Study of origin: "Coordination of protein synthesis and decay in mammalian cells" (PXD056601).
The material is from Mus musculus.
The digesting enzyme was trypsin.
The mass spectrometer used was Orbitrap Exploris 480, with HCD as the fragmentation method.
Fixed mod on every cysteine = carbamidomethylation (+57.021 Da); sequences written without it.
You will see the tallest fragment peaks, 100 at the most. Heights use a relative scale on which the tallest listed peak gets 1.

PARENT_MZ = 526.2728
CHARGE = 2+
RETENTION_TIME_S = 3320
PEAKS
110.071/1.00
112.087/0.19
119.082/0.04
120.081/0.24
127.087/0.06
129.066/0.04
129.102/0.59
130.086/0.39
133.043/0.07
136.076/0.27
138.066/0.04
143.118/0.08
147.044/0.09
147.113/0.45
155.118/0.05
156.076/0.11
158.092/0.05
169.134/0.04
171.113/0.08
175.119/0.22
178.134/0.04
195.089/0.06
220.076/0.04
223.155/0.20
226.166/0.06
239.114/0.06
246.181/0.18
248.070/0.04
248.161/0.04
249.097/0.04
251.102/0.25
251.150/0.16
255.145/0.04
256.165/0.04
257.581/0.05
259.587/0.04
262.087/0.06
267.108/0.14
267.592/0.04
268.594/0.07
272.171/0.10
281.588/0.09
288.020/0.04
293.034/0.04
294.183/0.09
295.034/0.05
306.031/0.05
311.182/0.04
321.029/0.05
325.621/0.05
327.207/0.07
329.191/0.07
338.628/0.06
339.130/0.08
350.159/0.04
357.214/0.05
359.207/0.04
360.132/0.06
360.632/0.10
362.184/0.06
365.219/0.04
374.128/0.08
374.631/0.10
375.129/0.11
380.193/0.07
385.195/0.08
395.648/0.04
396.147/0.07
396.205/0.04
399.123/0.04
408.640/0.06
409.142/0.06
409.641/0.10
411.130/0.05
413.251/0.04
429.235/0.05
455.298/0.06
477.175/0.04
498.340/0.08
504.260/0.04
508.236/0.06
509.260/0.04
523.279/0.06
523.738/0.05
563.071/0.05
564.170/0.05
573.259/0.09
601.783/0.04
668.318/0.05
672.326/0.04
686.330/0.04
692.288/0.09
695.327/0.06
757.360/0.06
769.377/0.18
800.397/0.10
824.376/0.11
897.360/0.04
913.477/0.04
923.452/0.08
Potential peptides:
1. KVELDEYR: likely, 80%
Precursor neutral mass: 1050.531 Da
Labelled peaks: 175.119 (y1 +R) | 695.327 (y5) | 824.376 (y6 +E) | 923.452 (y7 +V) | 357.214 (b3 +KVE) | 158.092 (y1-NH3) | 112.087 (Imm-R-NH3) | 136.076 (Imm-Y)
Probably mixed in: HLYNSAAFK (2+, m/z 525.77): 147.113 (y1) | 251.150 (b2) | 294.183 (y2) | 365.219 (y3) | 686.330 (b6) | 757.360 (b7) | 800.397 (y7) | 913.477 (y8)